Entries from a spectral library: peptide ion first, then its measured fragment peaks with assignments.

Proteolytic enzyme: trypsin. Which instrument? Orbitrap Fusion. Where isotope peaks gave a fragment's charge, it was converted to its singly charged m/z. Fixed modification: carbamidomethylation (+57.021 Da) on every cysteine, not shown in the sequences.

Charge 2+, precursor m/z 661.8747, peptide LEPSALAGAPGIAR
x=101.071 y=15
x=110.071 y=13
x=120.081 y=22
x=129.102 y=15
x=136.076 y=65
x=147.076 y=10
x=175.072 y=15
x=175.119 y=28 <y1>
x=178.054 y=12
x=185.092 y=11
x=191.081 y=10
x=201.124 y=10
x=210.025 y=20
x=215.139 y=15 <a2>
x=235.144 y=10
x=238.118 y=23 <int. PSA-H2O>
x=243.134 y=9 <b2>
x=249.159 y=17
x=256.129 y=100 <int. PSA>
x=274.140 y=35
x=277.155 y=10
x=288.204 y=11
x=341.217 y=14
x=369.213 y=14 <int. PSAL>
x=437.204 y=10
x=513.314 y=19 <y5>
x=516.286 y=14
x=602.058 y=9
x=641.373 y=55 <y7>
x=647.329 y=49
x=712.408 y=48 <y8>
x=758.360 y=11
x=775.386 y=99
x=825.491 y=18 <y9>
x=888.471 y=76
x=896.525 y=12 <y10>
x=983.550 y=11 <y11>
x=1051.535 y=79
x=1080.603 y=16
x=1080.611 y=16 <y12>
Certainty: secure

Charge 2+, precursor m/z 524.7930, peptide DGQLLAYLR
x=101.071 y=41 <Imm-Q>
x=120.081 y=68
x=133.086 y=51
x=135.325 y=18
x=136.075 y=100 <Imm-Y>
x=149.045 y=20
x=160.044 y=42
x=169.546 y=21
x=175.119 y=33 <y1>
x=178.053 y=46
x=220.952 y=14
x=220.976 y=67
x=255.135 y=19
x=299.065 y=21
x=301.115 y=36 <b3>
x=302.062 y=33
x=390.190 y=29
x=522.301 y=51 <y4>
x=635.387 y=57 <y5>
x=748.471 y=62 <y6>
Certainty: secure

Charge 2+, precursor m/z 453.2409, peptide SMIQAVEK
x=101.072 y=6 <Imm-Q>
x=102.055 y=3 <Imm-E>
x=104.053 y=4 <Imm-M>
x=110.071 y=10
x=120.081 y=12
x=129.102 y=17 <y1-H2O>
x=130.086 y=6 <y1-NH3>
x=136.076 y=10
x=143.082 y=100
x=147.113 y=18 <y1>
x=171.077 y=5
x=173.128 y=12
x=175.119 y=7
x=178.053 y=6
x=191.085 y=66 <a2>
x=201.123 y=13 <int. VE-CO>
x=210.026 y=7
x=217.137 y=5
x=219.080 y=21 <b2>
x=221.427 y=7
x=229.119 y=8 <int. VE>
x=240.135 y=3
x=241.997 y=6
x=242.149 y=12 <int. IQ>
x=255.146 y=3
x=258.144 y=12 <y2-H2O>
x=276.156 y=10 <y2>
x=299.171 y=4 <int. QAV>
x=313.187 y=20 <int. IQA>
x=375.227 y=6 <y3>
x=401.172 y=8
x=412.259 y=3 <int. IQAV>
x=419.180 y=14
x=446.260 y=18 <y4>
x=556.318 y=3
x=557.293 y=18 <y5-NH3>
x=574.318 y=15 <y5>
x=611.390 y=3
x=677.380 y=7
x=687.405 y=37 <y6>
Certainty: secure

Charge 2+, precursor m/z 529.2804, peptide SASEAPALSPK
x=102.055 y=35 <Imm-E>
x=110.072 y=34
x=129.102 y=100 <y1-H2O>
x=130.087 y=64 <y1-NH3>
x=131.081 y=64 <a2>
x=133.043 y=20
x=136.076 y=25
x=147.113 y=93 <y1>
x=159.077 y=39 <b2>
x=166.061 y=52
x=175.119 y=25
x=178.053 y=20
x=194.056 y=42
x=210.025 y=16
x=217.083 y=22
x=221.794 y=26
x=229.119 y=10
x=240.133 y=10 <int. APA>
x=244.165 y=10 <y2>
x=258.145 y=42
x=263.080 y=14
x=276.156 y=43
x=279.135 y=14
x=302.382 y=11
x=326.091 y=33
x=331.198 y=21 <y3>
x=354.088 y=100
x=375.223 y=20
x=376.161 y=14
x=467.171 y=35
x=521.238 y=36
x=538.209 y=39
x=575.301 y=37
x=612.371 y=35 <y6>
x=667.251 y=56
x=683.411 y=19 <y7>
x=688.382 y=36
x=766.316 y=22
x=848.407 y=17
x=899.472 y=15
Certainty: secure

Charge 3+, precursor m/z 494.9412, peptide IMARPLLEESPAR
x=102.055 y=13 <Imm-E>
x=110.072 y=29
x=120.081 y=92
x=129.102 y=31
x=132.233 y=9
x=136.076 y=49
x=143.118 y=15
x=169.134 y=52
x=175.119 y=46 <y1>
x=178.053 y=64
x=201.123 y=9
x=207.113 y=21 <y4-NH3 2+>
x=210.025 y=39
x=211.120 y=11
x=211.144 y=11
x=217.138 y=33 <a2>
x=220.564 y=29
x=233.167 y=11
x=241.998 y=14
x=282.152 y=19
x=283.139 y=9
x=299.181 y=19
x=302.421 y=11
x=307.576 y=9
x=326.182 y=13 <y3-NH3>
x=430.245 y=15 <y4>
x=466.316 y=10
x=559.286 y=19 <y5>
x=682.406 y=19 <b6>
x=688.326 y=24 <y6>
x=812.459 y=20
x=1011.546 y=25 <y9>
x=1238.681 y=53 <y11>
x=1369.727 y=100 <y12>
Certainty: secure

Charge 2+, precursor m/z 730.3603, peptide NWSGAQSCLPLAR
x=110.071 y=35
x=115.050 y=9
x=120.081 y=47
x=129.103 y=32
x=130.065 y=58
x=130.086 y=13
x=132.081 y=9
x=136.076 y=20
x=142.062 y=15
x=144.045 y=12
x=147.113 y=14
x=157.061 y=13
x=159.077 y=10
x=159.092 y=92 <Imm-W>
x=160.043 y=14
x=171.149 y=14
x=175.119 y=27 <y1>
x=176.020 y=16
x=178.053 y=85
x=180.049 y=16
x=199.143 y=10
x=201.123 y=11
x=202.083 y=23
x=210.025 y=60
x=212.042 y=16
x=262.054 y=11
x=272.126 y=9
x=273.135 y=98 <a2>
x=284.104 y=25 <b2-NH3>
x=294.027 y=9
x=296.026 y=9
x=301.128 y=44 <b2>
x=388.169 y=19
x=456.289 y=41 <y4>
x=569.380 y=10 <y5>
x=816.435 y=31 <y7>
x=944.498 y=26 <y8>
x=1015.522 y=12 <y9>
x=1072.542 y=49 <y10>
x=1159.585 y=100 <y11>
Certainty: secure